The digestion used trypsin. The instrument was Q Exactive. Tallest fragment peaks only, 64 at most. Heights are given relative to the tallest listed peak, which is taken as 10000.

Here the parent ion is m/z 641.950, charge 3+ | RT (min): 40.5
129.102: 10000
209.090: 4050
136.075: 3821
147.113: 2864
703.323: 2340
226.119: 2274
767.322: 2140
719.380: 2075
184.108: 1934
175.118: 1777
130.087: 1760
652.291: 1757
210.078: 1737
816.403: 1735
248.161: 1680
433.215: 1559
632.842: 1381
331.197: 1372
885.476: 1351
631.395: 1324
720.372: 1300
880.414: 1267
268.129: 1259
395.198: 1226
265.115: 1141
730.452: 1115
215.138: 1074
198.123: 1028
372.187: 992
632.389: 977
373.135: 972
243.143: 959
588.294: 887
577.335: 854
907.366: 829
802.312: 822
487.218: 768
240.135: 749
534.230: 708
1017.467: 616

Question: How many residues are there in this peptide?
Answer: It has 16 residues.

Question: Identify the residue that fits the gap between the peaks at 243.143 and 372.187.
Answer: Gap: 129.044 | Match: glutamate (E) | Residue mass: 129.043

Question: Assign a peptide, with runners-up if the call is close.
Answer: {"NKEDQYEHLDAADM[+15.9949]TK": 0.99}

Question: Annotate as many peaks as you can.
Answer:
  129.10 y1-H2O
  136.08 immonium Y
  147.11 y1
  703.32 y7-CH4SO
  226.12 b2-NH3
  767.32 y7
  130.09 y1-NH3
  652.29 y6
  248.16 y2
  331.20 y3-CH4SO
  880.41 y8
  395.20 y3
  372.19 b3
  373.14 EDQ internal
  243.14 b2
  907.37 b7
  487.22 b4
  1017.47 y9

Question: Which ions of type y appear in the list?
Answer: y1, y2, y3, y6, y7, y8 and y9.

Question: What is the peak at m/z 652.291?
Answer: At m/z 652.291 the ion is y6, which denotes the last 6 residues (AADMTK), charge 1+.

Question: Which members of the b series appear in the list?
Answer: b2, b3, b4 and b7.